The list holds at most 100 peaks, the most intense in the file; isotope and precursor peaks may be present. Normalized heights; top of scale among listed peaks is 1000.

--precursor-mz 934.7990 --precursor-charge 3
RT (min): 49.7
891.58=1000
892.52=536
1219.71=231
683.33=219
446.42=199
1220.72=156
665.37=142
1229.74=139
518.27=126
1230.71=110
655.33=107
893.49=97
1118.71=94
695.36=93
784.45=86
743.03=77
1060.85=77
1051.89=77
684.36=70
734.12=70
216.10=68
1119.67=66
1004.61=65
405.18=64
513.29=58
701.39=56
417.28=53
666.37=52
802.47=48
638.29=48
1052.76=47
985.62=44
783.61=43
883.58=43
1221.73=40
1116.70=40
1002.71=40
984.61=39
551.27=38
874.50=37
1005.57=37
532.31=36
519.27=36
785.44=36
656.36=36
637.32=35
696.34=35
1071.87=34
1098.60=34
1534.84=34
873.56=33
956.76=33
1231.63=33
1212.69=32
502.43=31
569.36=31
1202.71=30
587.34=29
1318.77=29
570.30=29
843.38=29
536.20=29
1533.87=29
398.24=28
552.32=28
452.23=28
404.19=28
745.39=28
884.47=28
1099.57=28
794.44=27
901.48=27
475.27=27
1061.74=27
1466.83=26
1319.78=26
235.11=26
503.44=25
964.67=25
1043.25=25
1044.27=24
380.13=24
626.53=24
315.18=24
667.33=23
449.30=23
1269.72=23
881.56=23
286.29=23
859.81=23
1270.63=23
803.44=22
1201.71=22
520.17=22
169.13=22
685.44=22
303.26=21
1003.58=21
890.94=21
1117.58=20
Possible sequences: {"FSYDGLPTTSTVNTVTNIPVYDNGVK": "very high"}
Modifications: none | Calculated mass: 2801.3760 Da | Error: -0.3 ppm | Backbone bonds with an ion: 16 of 25 | Protein match: Endoglucanase G (celCCG, P37700) | Protein's organism: Ruminiclostridium cellulolyticum | Precursor neutral mass: 2801.375 Da
Fragment annotation: 303.26 [y3], 417.28 [y4], 532.31 [y5], 695.36 [y6], 794.44 [y7], 891.58 [y8], 446.42 [y8^2], 1004.61 [y9], 1118.71 [y10], 1219.71 [y11], 1318.77 [y12], 1533.87 [y14], 235.11 [b2], 398.24 [b3], 513.29 [b4], 683.33 [b6], 881.56 [b8], 1269.72 [b12], 286.29 [y3-NH3], 873.56 [y8-H2O], 874.50 [y8-NH3], 1201.71 [y11-H2O], 1202.71 [y11-NH3], 665.37 [b6-H2O], 655.33 [a6], 666.37 [b6-H2O 13C], 684.36 [b6 13C], 696.34 [y6 13C], 892.52 [y8 13C], 1005.57 [y9 13C], 1119.67 [y10 13C], 1220.72 [y11 13C], 1270.63 [b12 13C], 1319.78 [y12 13C], 1534.84 [y14 13C]

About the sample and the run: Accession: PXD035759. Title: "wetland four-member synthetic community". Experimental condition: organism: Ruminiclostridium cellulolyticum + Desulfovibrio vulgaris + Methanospirillum hungatei + Methanosaeta concilii; strain: H10 + Hildenborough + JF-1 + GP6; material: cells (quad-culture cell pellet); medium: modified VM medium with 10 g/L cellulose. The protein sample was treated with trypsin for digestion. MS2 spectra: HCD, acquired on LTQ Orbitrap Elite. Fragment m/z values are accurate only to about 0.5.